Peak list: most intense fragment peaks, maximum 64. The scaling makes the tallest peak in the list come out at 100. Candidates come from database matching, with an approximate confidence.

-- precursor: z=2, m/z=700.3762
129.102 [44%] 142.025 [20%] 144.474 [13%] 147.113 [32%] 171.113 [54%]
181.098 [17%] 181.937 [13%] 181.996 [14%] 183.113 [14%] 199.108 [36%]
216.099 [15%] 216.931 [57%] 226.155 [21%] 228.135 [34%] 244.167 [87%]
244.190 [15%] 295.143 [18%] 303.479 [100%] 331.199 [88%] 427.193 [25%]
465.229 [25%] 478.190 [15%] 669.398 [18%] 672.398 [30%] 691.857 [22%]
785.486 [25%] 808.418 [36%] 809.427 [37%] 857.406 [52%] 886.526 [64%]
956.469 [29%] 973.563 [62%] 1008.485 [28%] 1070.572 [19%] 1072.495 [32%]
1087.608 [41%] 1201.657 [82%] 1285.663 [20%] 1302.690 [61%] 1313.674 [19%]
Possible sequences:
#1 PTNNSTLEVISPK [high, 99%]
Monoisotopic mass: 1398.7355 Da
Precursor error: +1.7 ppm
Explained intensity: 66%
Backbone bonds with an ion: 12 of 12
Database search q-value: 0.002
Source protein: Inositol-3-phosphate synthase (Inos, O97477)
Species: Drosophila melanogaster
Observed mass: 1398.738 Da
Residues whose order the peaks leave open: none
Peaks accounted for:
* 331.199 = y3
* 244.167 = y2
* 1201.657 = y11
* 886.526 = y8
* 973.563 = y9
* 1302.690 = y12
* 171.113 = a2
* 857.406 = b8
* 129.102 = y1-H2O
* 1087.608 = y10
* 199.108 = b2
* 147.113 = y1
* 672.398 = y6
* 956.469 = b9
* 427.193 = b4
* 785.486 = y7
* 691.857 = precursor-NH3++
* 226.155 = y2-H2O
* 1285.663 = y12-NH3
* 1070.572 = y10-NH3
* 295.143 = b3-H2O
* 181.098 = b2-H2O
* 216.099 = internal TN

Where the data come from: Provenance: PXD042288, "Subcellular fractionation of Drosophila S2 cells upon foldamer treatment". Sampled organism(s): Drosophila melanogaster. Sample conditions: material: cultured cells; medium: Schneider's Drosophila medium; time: 48 h. For digestion, trypsin was used. Instrument: Q Exactive HF (fragmentation by HCD).